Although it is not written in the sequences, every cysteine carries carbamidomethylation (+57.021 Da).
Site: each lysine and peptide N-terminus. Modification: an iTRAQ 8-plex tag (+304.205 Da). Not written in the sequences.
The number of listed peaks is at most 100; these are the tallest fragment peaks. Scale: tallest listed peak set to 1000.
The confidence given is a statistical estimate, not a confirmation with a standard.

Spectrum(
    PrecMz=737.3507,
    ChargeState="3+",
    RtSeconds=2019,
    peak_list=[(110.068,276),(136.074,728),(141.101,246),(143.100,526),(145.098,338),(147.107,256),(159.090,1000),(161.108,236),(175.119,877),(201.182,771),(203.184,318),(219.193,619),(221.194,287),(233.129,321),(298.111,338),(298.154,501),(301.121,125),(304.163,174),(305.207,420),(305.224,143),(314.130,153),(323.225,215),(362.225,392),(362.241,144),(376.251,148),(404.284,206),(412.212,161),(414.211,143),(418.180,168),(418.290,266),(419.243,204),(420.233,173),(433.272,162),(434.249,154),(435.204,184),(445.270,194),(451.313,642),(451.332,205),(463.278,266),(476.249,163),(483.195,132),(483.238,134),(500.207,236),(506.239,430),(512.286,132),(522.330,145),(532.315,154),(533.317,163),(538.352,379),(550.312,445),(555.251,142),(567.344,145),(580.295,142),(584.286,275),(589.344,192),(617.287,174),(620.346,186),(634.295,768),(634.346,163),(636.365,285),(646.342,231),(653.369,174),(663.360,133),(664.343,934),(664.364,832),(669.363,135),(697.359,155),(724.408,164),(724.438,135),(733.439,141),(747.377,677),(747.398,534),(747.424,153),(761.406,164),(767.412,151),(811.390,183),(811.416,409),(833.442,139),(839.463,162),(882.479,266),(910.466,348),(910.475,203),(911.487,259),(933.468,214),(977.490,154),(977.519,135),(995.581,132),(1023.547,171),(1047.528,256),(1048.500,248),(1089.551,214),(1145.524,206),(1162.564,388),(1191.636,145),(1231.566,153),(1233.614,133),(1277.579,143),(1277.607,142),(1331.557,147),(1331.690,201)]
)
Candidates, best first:
1. GTSNPTDADNWIQAMER [0.99]
Mods: only the fixed ones; Formula: C85[13C]7H144N27[15N]O33S; Explained intensity: 30%; Cleavages seen: 13 of 16; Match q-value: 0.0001
Annotated peaks:
| m/z | ion |
|---|---|
| 159.090 | imm W |
| 175.119 | y(1)+ |
| 304.163 | y(2)+ |
| 414.211 | int(NWI) |
| 418.180 | y(3)-NH3+ |
| 435.204 | y(3)+ |
| 445.270 | b(2)-H2O+ |
| 463.278 | b(2)+ |
| 506.239 | y(4)+ |
| 550.312 | b(3)+ |
| 617.287 | y(10)++ |
| 634.295 | y(5)+ |
| 636.365 | a(4)+ |
| 646.342 | b(4)-H2O+ |
| 664.364 | b(4)+ |
| 747.377 | y(6)+ |
| 761.406 | b(5)+ |
| 933.468 | y(7)+ |
| 977.490 | b(7)+ |
| 1048.500 | b(8)+ |
| 1145.524 | b(9)-H2O+ |
| 1277.579 | b(10)+ |
| 1331.557 | y(11)-NH3+ |

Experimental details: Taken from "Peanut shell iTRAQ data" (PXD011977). Taxonomy: Arachis hypogaea. For digestion, trypsin was used. Measurements were performed with TripleTOF 5600 as the instrument.